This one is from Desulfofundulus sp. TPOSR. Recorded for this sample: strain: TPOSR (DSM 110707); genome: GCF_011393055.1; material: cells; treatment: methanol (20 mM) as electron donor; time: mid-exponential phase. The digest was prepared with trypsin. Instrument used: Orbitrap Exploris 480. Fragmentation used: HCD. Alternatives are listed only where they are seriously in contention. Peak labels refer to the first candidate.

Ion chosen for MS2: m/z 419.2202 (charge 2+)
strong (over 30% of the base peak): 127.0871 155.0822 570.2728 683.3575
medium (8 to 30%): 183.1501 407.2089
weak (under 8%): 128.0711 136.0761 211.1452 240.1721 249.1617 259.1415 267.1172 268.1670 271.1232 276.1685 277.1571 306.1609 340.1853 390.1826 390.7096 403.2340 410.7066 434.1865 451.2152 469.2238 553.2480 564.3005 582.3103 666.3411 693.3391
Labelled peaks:
m/z 276.17: y2 +RT
m/z 407.21: y3 +M
m/z 570.27: y4 +Y
m/z 683.36: y5 +I
m/z 390.71: y6²⁺ +P
m/z 155.08: b2 +GP
m/z 268.17: b3 +I
m/z 259.14: y2-NH3
m/z 390.18: y3-NH3
m/z 553.25: y4-NH3
m/z 127.09: a2
m/z 240.17: a3
m/z 410.71: precursor-NH3²⁺
m/z 183.15: internal PI-CO
m/z 211.15: internal PI
m/z 249.16: internal IY-CO
m/z 277.16: internal IY
m/z 451.22: internal YMR
m/z 564.30: internal IYMR
m/z 136.08: immonium Y
Best hit: GPIYMRT - firm
Mods: none
Elemental formula: C37H60N10O10S
Calculated mass: 836.4215 Da
Error: +5.2 ppm
Cleavages seen: 5 of 6
Protein match: Adenylylsulfate reductase subunit A (SAMN02745219_03058, A0A1M6L506)
Protein positions: 315-321
Precursor neutral mass: 836.426 Da
Cleavage: one end was not made by the enzyme
Order not shown by the fragments: R6-T7